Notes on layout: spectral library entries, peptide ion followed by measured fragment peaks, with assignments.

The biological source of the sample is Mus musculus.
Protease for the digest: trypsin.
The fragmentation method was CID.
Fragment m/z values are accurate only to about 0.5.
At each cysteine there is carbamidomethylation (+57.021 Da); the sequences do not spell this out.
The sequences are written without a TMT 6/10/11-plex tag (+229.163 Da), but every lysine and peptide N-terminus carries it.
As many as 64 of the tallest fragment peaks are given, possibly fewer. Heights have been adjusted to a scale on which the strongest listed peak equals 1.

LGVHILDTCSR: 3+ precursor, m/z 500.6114
1. 227.15=0.028
2. 296.80=0.023
3. 304.58=0.061
4. 318.74=1.000 [b4++]
5. 361.15=0.057
6. 375.19=0.574 [b5++]
7. 376.04=0.093
8. 400.09=0.122 [b2]
9. 401.16=0.053
10. 412.66=0.019
11. 417.56=0.072
12. 422.12=0.037 [y3]
13. 423.37=0.019
14. 429.33=0.018
15. 431.68=0.241 [b6++]
16. 432.58=0.082
17. 435.60=0.034
18. 443.06=0.022
19. 444.05=0.047
20. 444.65=0.017
21. 447.11=0.017
22. 448.21=0.036
23. 457.49=0.026
24. 465.48=0.553
25. 470.00=0.021
26. 471.26=0.196 [a3]
27. 472.14=0.050
28. 472.99=0.021
29. 474.16=0.043
30. 475.13=0.021
31. 477.37=0.022
32. 478.98=0.018
33. 479.76=0.024
34. 482.79=0.120
35. 483.61=0.032
36. 484.26=0.035
37. 485.42=0.050
38. 486.71=0.070
39. 487.65=0.037
40. 489.20=0.269 [b7++]
41. 490.40=0.028
42. 491.60=0.103
43. 492.91=0.022
44. 494.57=0.345 [precursor-H2O+++]
45. 495.77=0.043
46. 523.12=0.172 [y4]
47. 540.02=0.024
48. 598.84=0.028
49. 600.10=0.021
50. 608.34=0.017
51. 610.82=0.020
52. 636.18=0.324 [b4]
53. 637.05=0.046 [b4 13C]
54. 638.01=0.406 [y5]
55. 639.01=0.077 [y5 13C]
56. 712.17=0.024
57. 751.07=0.635 [y6]
58. 752.14=0.151 [y6 13C]
59. 825.18=0.023
60. 841.30=0.018
61. 842.34=0.021
62. 864.20=0.176 [y7]
63. 865.24=0.036 [y7 13C]
64. 887.13=0.140
ID confidence: very high

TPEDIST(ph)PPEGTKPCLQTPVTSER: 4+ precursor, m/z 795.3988
1. 469.11=0.015
2. 592.75=0.029
3. 625.61=0.045
4. 631.43=0.024
5. 635.33=0.014
6. 644.33=0.100 [y11++ or a4]
7. 644.99=0.070
8. 672.33=0.031 [b4]
9. 677.05=0.034
10. 688.36=0.066 [y6]
11. 689.41=0.020 [y6 13C]
12. 703.62=0.133 [y17-H2O+++]
13. 709.69=0.585 [y17+++]
14. 731.33=0.023
15. 737.43=0.053
16. 742.24=0.014
17. 743.03=0.096
18. 748.99=0.040
19. 751.09=0.016
20. 753.42=0.019
21. 754.66=0.020
22. 757.60=0.038
23. 759.63=0.014
24. 760.31=0.037
25. 762.14=0.210
26. 763.47=0.054
27. 765.45=0.028
28. 766.63=1.000
29. 767.53=0.040
30. 768.83=0.026
31. 769.92=0.066
32. 771.10=0.182 [precursor-H3PO4++++]
33. 774.56=0.045
34. 775.53=0.033
35. 777.11=0.013
36. 778.38=0.018
37. 781.45=0.071
38. 785.39=0.054 [b5]
39. 786.63=0.104
40. 787.39=0.020
41. 789.65=0.053
42. 819.43=0.014
43. 824.97=0.015
44. 831.31=0.089
45. 872.39=0.034 [b6]
46. 873.59=0.031
47. 896.70=0.017
48. 902.26=0.048 [y14++]
49. 917.24=0.017
50. 933.56=0.027
51. 937.40=0.017
52. 946.37=0.096 [b13++ or b14-H3PO4++]
53. 947.22=0.126
54. 955.44=0.152 [b7-H3PO4]
55. 956.60=0.073 [b7-H3PO4 13C]
56. 1015.60=0.049
57. 1053.36=0.018
58. 1063.99=0.034
59. 1064.81=0.014
60. 1105.34=0.016
61. 1196.14=0.016
62. 1246.70=0.018
63. 1287.54=0.024 [y11]
64. 1288.48=0.016 [y11 13C]
ID confidence: high
Also possible: TPEDIS(ph)TPPEGTKPCLQTPVTSER - very low

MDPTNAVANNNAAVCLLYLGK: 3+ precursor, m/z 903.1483
1. 376.26=0.141 [y1]
2. 387.21=0.026
3. 433.24=0.585 [y2]
4. 434.19=0.142 [y2 13C]
5. 546.31=0.245 [y3]
6. 547.29=0.055 [y3 13C]
7. 663.54=0.052
8. 664.25=0.035
9. 709.30=0.244 [y4]
10. 710.31=0.102 [y4 13C]
11. 722.03=0.215 [b12++]
12. 748.90=0.032
13. 757.15=0.080
14. 757.78=0.084 [b13++]
15. 761.80=0.032
16. 798.59=0.048
17. 802.40=0.026
18. 807.00=0.227 [b14++]
19. 822.48=0.080 [y5]
20. 823.66=0.027 [y5 13C]
21. 833.19=0.030
22. 841.73=0.044
23. 859.07=0.046
24. 861.24=0.027
25. 863.59=0.027
26. 868.02=0.072
27. 870.41=0.038
28. 875.74=0.039
29. 877.14=0.220
30. 879.48=0.036
31. 882.04=0.042
32. 882.92=0.029
33. 885.48=0.054
34. 887.11=0.085 [b15++]
35. 888.14=0.030
36. 890.04=0.078
37. 891.91=0.026
38. 896.40=0.029
39. 935.70=0.055 [y6]
40. 943.69=0.262 [b16++]
41. 958.26=0.103 [b7]
42. 959.26=0.048 [b7 13C]
43. 991.59=0.079
44. 995.15=0.075
45. 1000.35=0.702 [b17++]
46. 1003.68=0.026
47. 1004.52=0.028
48. 1029.43=0.053 [b8]
49. 1034.96=0.028
50. 1055.48=0.045
51. 1068.22=0.037 [y18++]
52. 1073.31=0.048
53. 1081.89=1.000 [b18++]
54. 1095.43=0.081 [y7]
55. 1096.31=0.056 [y7 13C]
56. 1097.20=0.035
57. 1130.04=0.071
58. 1138.21=0.651 [b19++]
59. 1139.07=0.344
60. 1166.21=0.037
61. 1167.10=0.322
62. 1194.47=0.046 [y8]
63. 1612.58=0.076 [b14]
64. 1613.62=0.052 [b14 13C]
ID confidence: very high

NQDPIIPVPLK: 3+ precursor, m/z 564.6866
1. 169.02=0.018
2. 197.06=0.051
3. 293.70=0.326 [y3++]
4. 376.25=0.062
5. 391.77=1.000 [y5++]
6. 392.77=0.022
7. 399.10=0.039 [b5++]
8. 399.88=0.011
9. 439.67=0.012
10. 448.24=0.064 [y6++]
11. 455.70=0.376 [b6++]
12. 489.16=0.023 [y2]
13. 504.38=0.085 [b7++ or y7++]
14. 520.32=0.011
15. 528.10=0.014
16. 529.07=0.011
17. 529.86=0.023
18. 531.16=0.013
19. 539.56=0.022
20. 540.69=0.013
21. 543.72=0.025
22. 544.76=0.028
23. 546.40=0.019
24. 547.01=0.026
25. 549.01=0.024
26. 549.79=0.025
27. 552.27=0.030
28. 553.01=0.011
29. 553.85=0.434 [b8++]
30. 555.71=0.068
31. 557.60=0.031
32. 558.67=0.032 [precursor-H2O+++]
33. 586.18=0.362 [y3]
34. 587.29=0.084 [y3 13C]
35. 602.13=0.015
36. 607.69=0.013
37. 614.45=0.011
38. 631.78=0.021
39. 636.50=0.012
40. 650.28=0.016
41. 663.75=0.010
42. 722.39=0.015
43. 767.24=0.010
44. 782.25=0.202 [y5]
45. 783.35=0.055 [y5 13C]
46. 797.16=0.101 [b5]
47. 798.22=0.014 [b5 13C]
48. 909.12=0.012
49. 910.24=0.451 [b6]
50. 911.45=0.150
51. 1106.31=0.075 [b8]
52. 1107.26=0.025 [b8 13C]
ID confidence: very high

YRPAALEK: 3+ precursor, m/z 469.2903
1. 175.12=0.021
2. 230.18=0.079
3. 275.17=0.035
4. 315.23=0.070
5. 350.98=0.111
6. 359.31=0.025
7. 362.73=0.093
8. 376.18=0.195 [y1]
9. 377.13=0.038 [y1 13C]
10. 380.56=0.031 [y5++]
11. 386.19=0.038
12. 393.05=0.037 [b1]
13. 398.49=0.029
14. 406.83=0.023
15. 416.40=0.023
16. 419.14=0.044
17. 429.19=0.022 [y6++]
18. 434.27=0.089
19. 435.33=0.022
20. 437.19=0.054
21. 439.20=0.074
22. 441.96=0.033
23. 442.80=0.726
24. 445.17=0.022
25. 447.30=0.105
26. 448.26=0.227
27. 451.34=0.176 [b6++]
28. 453.56=0.084
29. 454.48=0.038
30. 455.26=0.043
31. 457.33=0.096
32. 459.14=0.025
33. 460.15=0.415
34. 461.88=0.035
35. 463.28=0.154 [precursor-H2O+++]
36. 464.40=0.136
37. 474.09=0.065
38. 483.54=0.022
39. 487.16=0.035 [y2-H2O]
40. 491.07=0.043
41. 493.65=0.021
42. 504.23=0.028
43. 505.11=0.207 [y2]
44. 506.09=0.046 [y2 13C]
45. 507.17=0.036
46. 515.69=0.142 [b7++]
47. 524.74=0.184
48. 532.17=0.051 [b2-NH3]
49. 533.09=0.026
50. 587.13=0.058
51. 588.78=0.112
52. 615.71=0.036
53. 616.35=0.033
54. 617.06=0.053
55. 618.13=0.123 [y3]
56. 624.85=1.000
57. 626.25=0.412
58. 689.18=0.041
59. 700.09=0.045
60. 701.16=0.026
61. 764.08=0.022
62. 771.17=0.076
63. 772.32=0.037
64. 857.24=0.023 [y6]
ID confidence: very high